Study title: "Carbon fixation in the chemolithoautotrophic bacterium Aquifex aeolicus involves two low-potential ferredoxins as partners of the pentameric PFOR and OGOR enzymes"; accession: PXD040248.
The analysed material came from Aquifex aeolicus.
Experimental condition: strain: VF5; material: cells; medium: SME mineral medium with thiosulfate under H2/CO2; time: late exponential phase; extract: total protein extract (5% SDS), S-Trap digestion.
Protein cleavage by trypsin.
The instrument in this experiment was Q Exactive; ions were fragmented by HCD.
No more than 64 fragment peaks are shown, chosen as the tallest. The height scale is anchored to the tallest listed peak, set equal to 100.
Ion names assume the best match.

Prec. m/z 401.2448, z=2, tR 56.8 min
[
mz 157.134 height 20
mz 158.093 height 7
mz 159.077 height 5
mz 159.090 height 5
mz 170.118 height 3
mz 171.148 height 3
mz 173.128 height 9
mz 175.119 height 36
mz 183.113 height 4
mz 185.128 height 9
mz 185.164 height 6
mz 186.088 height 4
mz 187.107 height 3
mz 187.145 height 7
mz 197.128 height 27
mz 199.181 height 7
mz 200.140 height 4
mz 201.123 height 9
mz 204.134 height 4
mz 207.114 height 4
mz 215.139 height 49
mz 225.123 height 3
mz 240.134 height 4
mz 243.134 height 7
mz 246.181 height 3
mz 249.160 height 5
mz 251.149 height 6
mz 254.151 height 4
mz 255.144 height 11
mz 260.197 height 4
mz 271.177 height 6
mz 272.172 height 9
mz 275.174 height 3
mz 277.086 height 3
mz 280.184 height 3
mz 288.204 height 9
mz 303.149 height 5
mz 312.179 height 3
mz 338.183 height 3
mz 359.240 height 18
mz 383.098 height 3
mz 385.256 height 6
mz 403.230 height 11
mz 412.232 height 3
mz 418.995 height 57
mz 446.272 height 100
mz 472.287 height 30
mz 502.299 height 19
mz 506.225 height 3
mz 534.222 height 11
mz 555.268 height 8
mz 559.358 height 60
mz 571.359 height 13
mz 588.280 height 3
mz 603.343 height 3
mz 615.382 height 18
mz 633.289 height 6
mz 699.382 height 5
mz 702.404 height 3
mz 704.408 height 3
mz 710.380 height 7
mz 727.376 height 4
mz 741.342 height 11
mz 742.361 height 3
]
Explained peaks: y4 (446.272), y5 (559.358), a2 (215.139), y1 (175.119), AI-CO internal (157.134), y3 (359.240), IS-CO internal (173.128), AI internal (185.128), IS internal (201.123), y2 (288.204), b2 (243.134), y1-NH3 (158.093), y2-NH3 (271.177), SA internal (159.077), IS-H2O internal (183.113), b2-H2O (225.123), y5++ (280.184)
Best hit: EIISAIR
Certainty: confident, 99%
Error: -0.7 ppm
Bonds covered: 5 of 6
From protein: Valine--tRNA ligase (valS, O67411)
Taxon: Aquifex aeolicus
Order not shown by the fragments: E1-I2